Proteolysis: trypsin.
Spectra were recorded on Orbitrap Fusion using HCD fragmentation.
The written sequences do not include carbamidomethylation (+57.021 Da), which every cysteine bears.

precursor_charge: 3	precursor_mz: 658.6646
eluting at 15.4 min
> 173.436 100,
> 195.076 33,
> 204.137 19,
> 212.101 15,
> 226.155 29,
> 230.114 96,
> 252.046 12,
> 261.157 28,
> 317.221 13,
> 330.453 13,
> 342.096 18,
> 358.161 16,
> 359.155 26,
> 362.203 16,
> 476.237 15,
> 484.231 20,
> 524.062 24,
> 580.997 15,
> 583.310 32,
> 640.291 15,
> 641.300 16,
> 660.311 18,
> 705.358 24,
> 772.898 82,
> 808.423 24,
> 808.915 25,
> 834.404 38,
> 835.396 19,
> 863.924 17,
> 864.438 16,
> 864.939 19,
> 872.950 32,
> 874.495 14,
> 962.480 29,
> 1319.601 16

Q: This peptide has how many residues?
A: It contains 17 residues.

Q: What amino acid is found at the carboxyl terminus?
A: K = lysine.

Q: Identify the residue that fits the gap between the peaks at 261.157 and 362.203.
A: Between the peaks lies a gap of 101.046, matching threonine (T), for which the residue mass is 101.048.

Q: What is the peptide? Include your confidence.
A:
  TQEAPKEEVKETQNTNK: 99%

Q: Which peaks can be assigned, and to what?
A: 212.101 (b2-H2O); 226.155 (int PK); 230.114 (b2); 261.157 (y2); 358.161 (int EEV); 359.155 (b3); 362.203 (y3); 476.237 (y4); 583.310 (int PKEEV); 705.358 (y6); 772.898 (y13++); 808.423 (y14++); 834.404 (y7); 863.924 (y15-H2O++); 864.438 (y15-NH3++); 864.939 (y15-NH3++ iso1); 872.950 (y15++); 962.480 (y8)

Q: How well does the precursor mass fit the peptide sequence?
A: Calc. m/z 658.6640, error +0.9 ppm.

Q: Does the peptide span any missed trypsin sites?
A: Total missed: 2 (after K6 and K10).

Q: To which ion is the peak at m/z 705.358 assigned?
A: What appears at m/z 705.358 is y6, namely the last 6 residues (TQNTNK), charge 1+.